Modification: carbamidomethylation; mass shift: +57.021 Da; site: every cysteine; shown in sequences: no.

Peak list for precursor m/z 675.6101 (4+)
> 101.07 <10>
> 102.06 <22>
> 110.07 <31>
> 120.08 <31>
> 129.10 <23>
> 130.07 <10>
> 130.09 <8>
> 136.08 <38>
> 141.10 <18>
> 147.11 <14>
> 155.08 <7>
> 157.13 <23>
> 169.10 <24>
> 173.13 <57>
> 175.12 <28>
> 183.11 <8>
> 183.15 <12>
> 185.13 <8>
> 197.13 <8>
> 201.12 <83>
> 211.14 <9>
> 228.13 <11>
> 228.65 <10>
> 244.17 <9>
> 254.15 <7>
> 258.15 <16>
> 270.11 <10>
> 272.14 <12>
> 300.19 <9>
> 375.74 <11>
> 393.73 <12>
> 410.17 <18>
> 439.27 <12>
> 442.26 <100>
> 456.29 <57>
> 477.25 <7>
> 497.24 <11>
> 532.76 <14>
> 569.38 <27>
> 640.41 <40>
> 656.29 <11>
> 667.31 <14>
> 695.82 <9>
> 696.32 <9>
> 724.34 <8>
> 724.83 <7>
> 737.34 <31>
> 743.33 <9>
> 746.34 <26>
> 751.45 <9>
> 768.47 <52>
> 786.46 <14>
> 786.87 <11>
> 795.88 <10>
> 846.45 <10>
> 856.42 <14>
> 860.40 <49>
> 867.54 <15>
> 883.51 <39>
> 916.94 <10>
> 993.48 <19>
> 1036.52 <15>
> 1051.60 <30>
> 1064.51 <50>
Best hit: AREQEELHAPGDGTVELVQALPLAR - 99%
Modifications: none
Formula: C116H191N35O39
Precursor error: +2.8 ppm
Intensity explained: 67%
Protein: Thymidine phosphorylase (TYMP, A0A9L0T2D6)
Neutral mass: 2698.411 Da
Residues the ladder does not order: A1-E6, P10-D12, P22-A24
Assigned peaks: 201.12 [int(TV)] | 173.13 [int(TV-CO)] | 456.29 [y4+] | 768.47 [y7+] | 1064.51 [b9+] | 860.40 [b16++] | 640.41 [y6+] | 737.34 [b14-H2O++] | 110.07 [H immonium] | 175.12 [y1+] | 569.38 [y5+] | 746.34 [b14++] | 169.10 [int(AP)] | 157.13 [int(AL-CO)] | 102.06 [E immonium] | 993.48 [b8+] | 141.10 [int(AP-CO)] | 258.15 [int(GTV)] | 867.54 [y8+] | 1036.52 [a9+] | 856.42 [b7+] | 667.31 [b12++] | 532.76 [b9++] | 183.15 [int(LP-CO)] | 439.27 [y4-NH3+] | 228.13 [int(VQ)] | 786.87 [b15-H2O++] | 497.24 [b8++] | 101.07 [Q immonium] | 270.11 [int(PGD)] | 228.65 [y4++] | 916.94 [b17++] | 795.88 [b15++] | 743.33 [b6+] | 211.14 [int(LP)] | 751.45 [y7-NH3+] | 695.82 [b13++] | 696.32 [b13++ isotope] | 183.11 [int(TV-H2O)] | 185.13 [int(AL)] | 155.08 [int(PG)]

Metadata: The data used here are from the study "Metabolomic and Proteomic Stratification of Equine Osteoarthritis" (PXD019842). Material from Equus caballus was analysed. Recorded for this sample: material: synovial fluid; extract: native (no depletion). The sample was digested using trypsin. MS/MS acquired on Q Exactive.